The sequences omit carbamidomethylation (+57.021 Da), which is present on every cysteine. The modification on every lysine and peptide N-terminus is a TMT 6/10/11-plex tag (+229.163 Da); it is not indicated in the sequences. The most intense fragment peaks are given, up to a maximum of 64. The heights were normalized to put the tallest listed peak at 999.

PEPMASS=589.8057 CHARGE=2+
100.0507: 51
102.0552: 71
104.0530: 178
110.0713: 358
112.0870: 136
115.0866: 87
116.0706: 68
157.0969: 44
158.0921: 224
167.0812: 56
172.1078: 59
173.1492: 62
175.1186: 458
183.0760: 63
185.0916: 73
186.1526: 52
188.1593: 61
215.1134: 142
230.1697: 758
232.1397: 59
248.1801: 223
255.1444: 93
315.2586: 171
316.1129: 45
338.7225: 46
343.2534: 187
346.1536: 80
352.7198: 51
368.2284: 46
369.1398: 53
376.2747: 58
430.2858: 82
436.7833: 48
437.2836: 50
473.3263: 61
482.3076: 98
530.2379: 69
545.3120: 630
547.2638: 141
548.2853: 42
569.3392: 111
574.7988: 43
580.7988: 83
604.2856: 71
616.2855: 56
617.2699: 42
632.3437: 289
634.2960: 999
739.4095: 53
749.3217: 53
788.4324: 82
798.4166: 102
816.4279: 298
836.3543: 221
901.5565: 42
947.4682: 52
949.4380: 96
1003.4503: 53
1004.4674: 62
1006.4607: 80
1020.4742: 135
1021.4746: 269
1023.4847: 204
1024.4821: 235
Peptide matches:
1) LSDSPSMGR - firm
Modifications: only the fixed ones
Molecular formula: C45[13C]4H84N13[15N]O17S
Theoretical neutral mass: 1177.5964 Da
Precursor error: +0.4 ppm
From protein: Protocadherin 7 (Pcdh7, A0A0A6YY83)
Taxon: Mus musculus
Observed mass: 1177.597 Da
Marked peaks: 175.1186: y1, 232.1397: y2, 547.2638: y5, 634.2960: y6, 749.3217: y7, 836.3543: y8, 343.2534: b1, 430.2858: b2, 545.3120: b3, 632.3437: b4, 816.4279: b6, 947.4682: b7, 158.0921: y1-NH3, 215.1134: y2-NH3, 346.1536: y3-NH3, 530.2379: y5-NH3, 616.2855: y6-H2O, 617.2699: y6-NH3, 798.4166: b6-H2O, 315.2586: a1, 788.4324: a6, 580.7988: p-H2O²⁺, 157.0969: int SP-CO, 167.0812: int SP-H2O, 185.0916: int SP, 104.0530: immonium M, 112.0870: immonium R-NH3, 230.1697: intact tag

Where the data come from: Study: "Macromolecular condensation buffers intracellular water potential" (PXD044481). Organism(s): Mus musculus. Recorded for this sample: material: primary lung fibroblasts; tmt channels: control, hypoosmotic, hyperosmotic, low temperature, high temperature (duplicates) mixed in one run. The proteins had been digested by trypsin. Instrument: Q Exactive, HCD.